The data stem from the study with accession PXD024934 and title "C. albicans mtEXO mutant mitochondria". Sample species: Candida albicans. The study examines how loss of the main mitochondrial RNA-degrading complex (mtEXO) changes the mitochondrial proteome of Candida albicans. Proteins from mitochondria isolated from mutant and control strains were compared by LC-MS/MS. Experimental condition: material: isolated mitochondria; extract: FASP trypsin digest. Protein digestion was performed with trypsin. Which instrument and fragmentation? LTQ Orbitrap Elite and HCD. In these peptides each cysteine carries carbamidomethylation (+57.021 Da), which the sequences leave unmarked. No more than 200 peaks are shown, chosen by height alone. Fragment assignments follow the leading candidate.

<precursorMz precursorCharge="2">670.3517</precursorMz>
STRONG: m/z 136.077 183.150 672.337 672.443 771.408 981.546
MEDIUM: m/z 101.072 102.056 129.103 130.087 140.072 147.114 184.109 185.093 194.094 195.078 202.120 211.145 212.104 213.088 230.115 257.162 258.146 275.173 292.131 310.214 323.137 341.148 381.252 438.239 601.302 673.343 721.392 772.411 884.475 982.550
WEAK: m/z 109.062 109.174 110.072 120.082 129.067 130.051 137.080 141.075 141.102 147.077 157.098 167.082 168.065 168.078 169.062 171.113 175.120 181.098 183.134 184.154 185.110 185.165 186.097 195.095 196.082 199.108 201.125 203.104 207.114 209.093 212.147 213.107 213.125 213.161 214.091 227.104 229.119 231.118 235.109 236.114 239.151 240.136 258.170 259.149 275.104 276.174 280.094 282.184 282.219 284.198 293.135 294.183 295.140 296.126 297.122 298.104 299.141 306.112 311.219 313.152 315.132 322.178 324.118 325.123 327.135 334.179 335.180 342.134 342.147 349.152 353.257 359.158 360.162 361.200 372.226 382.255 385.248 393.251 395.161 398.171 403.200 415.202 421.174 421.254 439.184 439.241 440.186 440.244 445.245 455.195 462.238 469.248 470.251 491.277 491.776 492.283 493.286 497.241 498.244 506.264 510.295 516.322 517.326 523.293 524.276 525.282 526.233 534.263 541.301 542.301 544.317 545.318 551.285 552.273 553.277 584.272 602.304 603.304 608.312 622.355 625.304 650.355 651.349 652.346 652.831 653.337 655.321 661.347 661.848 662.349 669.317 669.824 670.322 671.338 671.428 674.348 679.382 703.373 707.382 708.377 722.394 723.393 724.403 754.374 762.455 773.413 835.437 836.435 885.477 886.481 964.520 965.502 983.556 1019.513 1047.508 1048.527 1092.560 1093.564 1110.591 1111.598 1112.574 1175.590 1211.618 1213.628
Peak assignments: 147.114: y1, 275.173: y2, 438.239: y3, 601.302: y4, 672.337: y5, 771.408: y6, 981.546: y8, 491.277: y8(2+), 1110.591: y9, 230.115: b2, 359.158: b3, 129.103: y1-H2O, 130.087: y1-NH3, 257.162: y2-H2O, 258.146: y2-NH3, 584.272: y4-NH3, 754.374: y6-NH3, 964.520: y8-NH3, 1093.564: y9-NH3, 212.104: b2-H2O, 213.088: b2-NH3, 341.148: b3-H2O, 342.134: b3-NH3, 439.184: b4-NH3, 551.285: b5-H2O, 552.273: b5-NH3, 650.355: b6-H2O, 721.392: b7-H2O, 1175.590: b10-H2O, 101.072: a1, 202.120: a2, 661.347: prec-H2O(2+), 171.113: internal VA, 183.150: internal PI-CO, 185.165: internal IV-CO, 199.108: internal EP-CO, 207.114: internal AY-CO, 209.093: internal EP-H2O, 211.145: internal PI, 213.161: internal IV, 227.104: internal EP, 235.109: internal AY, 284.198: internal IVA, 292.131: internal YQ, 299.141: internal YY-CO, 310.214: internal PIV, 327.135: internal YY, 334.179: internal VAY, 381.252: internal PIVA, 398.171: internal AYY, 455.195: internal YYQ, 497.241: internal VAYY, 526.233: internal AYYQ, 544.317: internal PIVAY, 707.382: internal PIVAYY, 102.056: immonium E, 136.077: immonium Y, 137.080: immonium Y iso1, 184.154: internal PI-CO iso1, 212.147: internal PI iso1, 213.107: b2-H2O iso1, 231.118: b2 iso1, 236.114: internal AY iso1, 259.149: y2-NH3 iso1, 276.174: y2 iso1, 293.135: internal YQ iso1, 311.219: internal PIV iso1, 335.180: internal VAY iso1, 360.162: b3 iso1, 382.255: internal PIVA iso1, 439.241: y3 iso1, 440.186: b4-NH3 iso1, 440.244: y3 iso2, 491.776: y8(2+) iso1, 498.244: internal VAYY iso1, 545.318: internal PIVAY iso1, 553.277: b5-NH3 iso1, 602.304: y4 iso1, 603.304: y4 iso2, 661.848: prec-H2O(2+) iso1, 662.349: prec-H2O(2+) iso2, 673.343: y5 iso1, 674.348: y5 iso2, 722.394: b7-H2O iso1, 723.393: b7-H2O iso2, 724.403: b7-H2O iso3, 772.411: y6 iso1, 773.413: y6 iso2, 982.550: y8 iso1, 983.556: y8 iso2, 1111.598: y9 iso1
Plausible peptides:
* QTEPIVAYYQK 0.99
PTMs: none
Chemical formula: C62H94N14O19
Theoretical neutral mass: 1338.6820 Da
Precursor error: +5.1 ppm
Cleavages seen: 8 of 10
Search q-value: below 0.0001
Source protein: Adenylate kinase (ADK1, Q5A4Q1)
Position in protein: 212-222
Organism: Candida albicans
Order not fixed by the main ion series: Q1-T2, P4-I5